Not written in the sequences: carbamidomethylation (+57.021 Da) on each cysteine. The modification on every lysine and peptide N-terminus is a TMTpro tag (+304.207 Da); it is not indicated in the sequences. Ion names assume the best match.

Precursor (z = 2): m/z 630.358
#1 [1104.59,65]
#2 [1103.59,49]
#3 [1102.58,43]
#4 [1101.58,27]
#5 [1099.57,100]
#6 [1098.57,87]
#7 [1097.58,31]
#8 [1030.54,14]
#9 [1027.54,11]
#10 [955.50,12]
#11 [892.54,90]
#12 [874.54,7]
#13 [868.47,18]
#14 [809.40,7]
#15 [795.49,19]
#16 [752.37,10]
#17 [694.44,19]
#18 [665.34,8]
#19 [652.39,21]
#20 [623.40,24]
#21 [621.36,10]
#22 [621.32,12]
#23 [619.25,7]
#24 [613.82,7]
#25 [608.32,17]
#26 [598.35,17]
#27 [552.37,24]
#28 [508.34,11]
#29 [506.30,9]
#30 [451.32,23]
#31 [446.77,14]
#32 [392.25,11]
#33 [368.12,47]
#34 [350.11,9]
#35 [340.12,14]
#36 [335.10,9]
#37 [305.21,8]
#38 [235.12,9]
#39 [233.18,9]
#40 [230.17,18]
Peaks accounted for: 451.32 is y1, 652.39 is y4, 868.47 is y6, 608.32 is b3, 508.34 is y2, 392.25 is b1, 621.36 is parent-H2O²⁺, 752.37 is b5, 305.21 is tag ion, 665.34 is b4, 809.40 is b6
Proposed peptides:
1. SSEGSGK | 90%
Modifications: only the fixed ones
Calculated mass: 1258.7014 Da
Explained intensity: 15%
Observed mass: 1258.701 Da
Residues whose order the peaks leave open: S2-E3

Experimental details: organism=Mus musculus. Sample details: extract: streptavidin-enriched biotinylated proteins; fraction: fraction 1. The proteins were cleaved with trypsin. For these spectra the fragmentation method was HCD.